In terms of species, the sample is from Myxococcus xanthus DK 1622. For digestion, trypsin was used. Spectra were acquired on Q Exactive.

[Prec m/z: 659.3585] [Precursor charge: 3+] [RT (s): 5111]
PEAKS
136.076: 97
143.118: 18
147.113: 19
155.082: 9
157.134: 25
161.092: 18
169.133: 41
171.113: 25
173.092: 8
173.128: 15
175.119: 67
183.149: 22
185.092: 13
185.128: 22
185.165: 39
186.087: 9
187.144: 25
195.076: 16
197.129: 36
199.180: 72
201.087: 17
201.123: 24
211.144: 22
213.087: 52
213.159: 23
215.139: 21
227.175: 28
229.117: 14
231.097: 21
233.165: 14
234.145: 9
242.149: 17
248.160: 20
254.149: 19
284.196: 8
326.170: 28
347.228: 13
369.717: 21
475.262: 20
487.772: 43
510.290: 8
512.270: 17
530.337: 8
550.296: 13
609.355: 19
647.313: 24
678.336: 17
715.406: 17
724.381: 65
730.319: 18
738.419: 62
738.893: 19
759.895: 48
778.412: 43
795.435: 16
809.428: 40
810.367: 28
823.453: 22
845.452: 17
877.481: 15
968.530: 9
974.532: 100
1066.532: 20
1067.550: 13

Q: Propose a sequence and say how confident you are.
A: {"LISESPVALGDAVDVYVTK": "99%"}

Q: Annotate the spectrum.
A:
y1: 147.11
y2: 248.16
y3: 347.23
y4: 510.29
y5: 609.36
y6: 724.38
y7: 823.45
y10: 1066.53
b2: 227.18
b5-H2O: 512.27
a2: 199.18
int(ALG): 242.15
int(VAL): 284.20
immonium Y: 136.08